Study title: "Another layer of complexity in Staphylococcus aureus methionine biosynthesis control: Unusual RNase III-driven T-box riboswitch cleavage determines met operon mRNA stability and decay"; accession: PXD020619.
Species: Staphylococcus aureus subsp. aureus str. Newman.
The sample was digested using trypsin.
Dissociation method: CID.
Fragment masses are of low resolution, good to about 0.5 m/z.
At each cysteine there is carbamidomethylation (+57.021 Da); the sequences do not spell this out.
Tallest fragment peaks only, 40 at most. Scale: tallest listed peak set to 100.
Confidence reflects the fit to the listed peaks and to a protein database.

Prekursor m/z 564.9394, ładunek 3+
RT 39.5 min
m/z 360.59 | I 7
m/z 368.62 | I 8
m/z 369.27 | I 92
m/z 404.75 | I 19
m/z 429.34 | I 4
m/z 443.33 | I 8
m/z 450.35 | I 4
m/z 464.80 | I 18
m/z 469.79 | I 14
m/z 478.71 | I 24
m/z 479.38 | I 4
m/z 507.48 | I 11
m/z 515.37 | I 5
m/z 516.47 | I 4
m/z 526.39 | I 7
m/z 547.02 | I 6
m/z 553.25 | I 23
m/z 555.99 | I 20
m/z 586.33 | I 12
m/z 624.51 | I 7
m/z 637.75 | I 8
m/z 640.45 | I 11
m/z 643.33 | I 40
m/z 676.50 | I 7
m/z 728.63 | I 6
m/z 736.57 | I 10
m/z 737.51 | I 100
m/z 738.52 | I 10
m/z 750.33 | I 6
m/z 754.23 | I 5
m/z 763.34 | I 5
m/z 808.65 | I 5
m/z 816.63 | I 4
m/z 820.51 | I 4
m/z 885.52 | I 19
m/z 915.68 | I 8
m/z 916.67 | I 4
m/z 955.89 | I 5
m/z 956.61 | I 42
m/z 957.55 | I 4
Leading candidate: GK(+8)FDDEGGAAPNNNLR(+10)
Estimated confidence: high
Mods: a heavy SILAC label on K2 and a heavy SILAC label on R16; Elemental formula: C57[13C]12H107N17[15N]6O26; Share of listed intensity explained: 59%; From protein: Uncharacterized protein (NWMN_1645, A0A0H3K8U0); Taxon: Staphylococcus aureus; Order taken from the database: G1-A9, N13-R16
Annotated peaks: {"369.27": "y6^2+", "404.75": "y7^2+", "443.33": "b9^2+", "469.79": "b10-H2O^2+", "478.71": "b10^2+", "526.39": "y4", "640.45": "y5", "737.51": "y6", "738.52": "y6 isotope", "808.65": "y7", "885.52": "b9", "956.61": "b10", "957.55": "b10 isotope"}